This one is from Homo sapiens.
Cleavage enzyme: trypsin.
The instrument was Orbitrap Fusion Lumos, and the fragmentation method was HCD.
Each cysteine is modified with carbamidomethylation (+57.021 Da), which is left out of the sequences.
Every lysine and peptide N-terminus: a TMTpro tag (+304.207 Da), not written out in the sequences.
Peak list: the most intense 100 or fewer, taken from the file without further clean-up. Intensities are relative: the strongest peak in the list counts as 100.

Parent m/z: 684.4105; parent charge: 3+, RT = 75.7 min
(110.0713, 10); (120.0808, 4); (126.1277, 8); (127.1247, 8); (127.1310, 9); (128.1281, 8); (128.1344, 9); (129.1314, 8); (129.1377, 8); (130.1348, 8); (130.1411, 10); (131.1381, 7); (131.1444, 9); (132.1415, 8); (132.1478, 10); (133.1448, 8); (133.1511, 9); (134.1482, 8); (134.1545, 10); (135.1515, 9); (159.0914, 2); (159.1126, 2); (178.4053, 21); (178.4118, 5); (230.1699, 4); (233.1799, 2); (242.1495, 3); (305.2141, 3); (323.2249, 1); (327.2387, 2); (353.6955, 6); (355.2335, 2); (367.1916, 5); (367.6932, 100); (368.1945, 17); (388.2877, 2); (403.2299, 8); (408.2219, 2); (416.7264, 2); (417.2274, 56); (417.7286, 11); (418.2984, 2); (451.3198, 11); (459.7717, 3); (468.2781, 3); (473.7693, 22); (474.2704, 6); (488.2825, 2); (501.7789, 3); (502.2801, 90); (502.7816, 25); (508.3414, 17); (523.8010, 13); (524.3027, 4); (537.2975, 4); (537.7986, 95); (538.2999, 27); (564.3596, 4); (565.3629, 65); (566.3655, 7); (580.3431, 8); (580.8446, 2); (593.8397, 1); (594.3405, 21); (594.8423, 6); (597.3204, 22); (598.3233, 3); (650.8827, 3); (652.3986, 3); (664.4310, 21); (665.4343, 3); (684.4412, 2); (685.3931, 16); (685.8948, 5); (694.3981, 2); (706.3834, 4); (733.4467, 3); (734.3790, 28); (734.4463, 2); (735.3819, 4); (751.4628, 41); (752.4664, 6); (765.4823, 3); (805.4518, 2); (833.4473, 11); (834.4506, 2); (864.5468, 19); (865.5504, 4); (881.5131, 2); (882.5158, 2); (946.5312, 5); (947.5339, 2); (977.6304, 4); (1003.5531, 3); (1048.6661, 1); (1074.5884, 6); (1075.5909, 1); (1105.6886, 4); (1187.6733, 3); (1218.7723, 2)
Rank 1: YEHVLGALLSVGGK (confident, 99%)
Mods: only the fixed ones
Mass error: +1.2 ppm
Cleavages seen: 13 of 13
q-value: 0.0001
Observed mass: 2050.210 Da
Order taken from the database: none
Peaks accounted for:
- y1, 451.3198
- y2, 508.3414
- y3, 565.3629
- y4, 664.4310
- y5, 751.4628
- y6, 864.5468
- y7, 977.6304
- y8, 1048.6661
- y9, 1105.6886
- y10, 1218.7723
- b1, 468.2781
- b2, 597.3204
- b3, 734.3790
- b3++, 367.6932
- b4, 833.4473
- b4++, 417.2274
- b5, 946.5312
- b5++, 473.7693
- b6, 1003.5531
- b6++, 502.2801
- b7, 1074.5884
- b7++, 537.7986
- b8, 1187.6733
- b8++, 594.3405
- b9++, 650.8827
- b10++, 694.3981
- y5-H2O, 733.4467
- b4-H2O++, 408.2219
- a3, 706.3834
- a4, 805.4518
- LGA internal, 242.1495
- LGAL internal, 355.2335
- imm H, 110.0713
- intact tag, 305.2141
- reporter ion, 126.1277
- reporter ion, 127.1247
- reporter ion, 127.1310
- reporter ion, 128.1281
- reporter ion, 128.1344
- reporter ion, 129.1314
- reporter ion, 129.1377
- reporter ion, 130.1348
- reporter ion, 130.1411
- reporter ion, 131.1381
- reporter ion, 131.1444
- reporter ion, 132.1415
- reporter ion, 132.1478
- reporter ion, 133.1448
- reporter ion, 133.1511
- reporter ion, 134.1482
- reporter ion, 134.1545
- reporter ion, 135.1515
- b3++ isotope, 368.1945
- b4++ isotope, 417.7286
- b5++ isotope, 474.2704
- b6++ isotope, 502.7816
- b7++ isotope, 538.2999
- y3 isotope, 566.3655
- b8++ isotope, 594.8423
- b2 isotope, 598.3233
- y4 isotope, 665.4343
- y5-H2O isotope, 734.4463
- b3 isotope, 735.3819
- y5 isotope, 752.4664
- b4 isotope, 834.4506
- y6 isotope, 865.5504
- b5 isotope, 947.5339
- b7 isotope, 1075.5909